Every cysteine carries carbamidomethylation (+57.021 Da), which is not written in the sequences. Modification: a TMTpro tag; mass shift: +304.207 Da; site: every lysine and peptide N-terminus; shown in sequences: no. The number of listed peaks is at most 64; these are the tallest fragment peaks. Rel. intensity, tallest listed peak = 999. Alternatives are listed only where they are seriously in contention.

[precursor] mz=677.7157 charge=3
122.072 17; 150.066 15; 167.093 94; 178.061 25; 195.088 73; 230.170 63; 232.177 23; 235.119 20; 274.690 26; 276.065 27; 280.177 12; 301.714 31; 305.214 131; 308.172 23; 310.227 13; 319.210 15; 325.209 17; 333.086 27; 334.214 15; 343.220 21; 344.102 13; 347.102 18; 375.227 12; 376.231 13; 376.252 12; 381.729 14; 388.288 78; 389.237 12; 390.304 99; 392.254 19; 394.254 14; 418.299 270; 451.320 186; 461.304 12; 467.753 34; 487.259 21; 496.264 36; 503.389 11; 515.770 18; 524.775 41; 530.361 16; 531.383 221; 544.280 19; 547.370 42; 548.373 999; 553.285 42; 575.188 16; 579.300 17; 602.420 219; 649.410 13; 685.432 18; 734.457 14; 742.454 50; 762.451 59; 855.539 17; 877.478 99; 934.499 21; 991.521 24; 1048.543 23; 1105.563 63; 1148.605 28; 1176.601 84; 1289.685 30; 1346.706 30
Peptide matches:
1. IIACDGGGGALGHPK (0.99)
Matched intensity: 80% | Precursor neutral mass: 2030.125 Da | Order taken from the database: none
Ions assigned:
122.072 17 [unknown]; 150.066 15 [unknown]; 167.093 94 [int(GH-28)]; 178.061 25 [unknown]; 195.088 73 [int(GH)]; 230.170 63 [unknown]; 232.177 23 [unknown]; 235.119 20 [int(HP)]; 274.690 26 [y2^2+]; 276.065 27 [int(CD)]; 280.177 12 [unknown]; 301.714 31 [unknown]; 305.214 131 [tag ion]; 308.172 23 [int(LGH)]; 310.227 13 [unknown]; 319.210 15 [unknown]; 325.209 17 [unknown]; 333.086 27 [int(CDG)]; 334.214 15 [unknown]; 343.220 21 [y3^2+]; 344.102 13 [unknown]; 347.102 18 [int(ACD)]; 375.227 12 [unknown]; 376.231 13 [unknown]; 376.252 12 [unknown]; 381.729 14 [unknown]; 388.288 78 [unknown]; 389.237 12 [unknown]; 390.304 99 [a1]; 392.254 19 [unknown]; 394.254 14 [unknown]; 418.299 270 [b1]; 451.320 186 [y1]; 461.304 12 [unknown]; 467.753 34 [unknown]; 487.259 21 [unknown]; 496.264 36 [unknown]; 503.389 11 [a2]; 515.770 18 [unknown]; 524.775 41 [unknown]; 530.361 16 [y2-18]; 531.383 221 [b2]; 544.280 19 [unknown]; 547.370 42 [unknown]; 548.373 999 [y2]; 553.285 42 [unknown]; 575.188 16 [unknown]; 579.300 17 [unknown]; 602.420 219 [b3]; 649.410 13 [unknown]; 685.432 18 [y3]; 734.457 14 [a4]; 742.454 50 [y4]; 762.451 59 [b4]; 855.539 17 [y5]; 877.478 99 [b5]; 934.499 21 [b6]; 991.521 24 [b7]; 1048.543 23 [b8]; 1105.563 63 [b9]; 1148.605 28 [a10]; 1176.601 84 [b10]; 1289.685 30 [b11]; 1346.706 30 [b12]

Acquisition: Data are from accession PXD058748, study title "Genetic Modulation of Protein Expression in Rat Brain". This one is from Rattus norvegicus. Experimental condition: material: whole brain. Protease for the digest: trypsin. Recorded with HCD fragmentation (instrument: Orbitrap Fusion).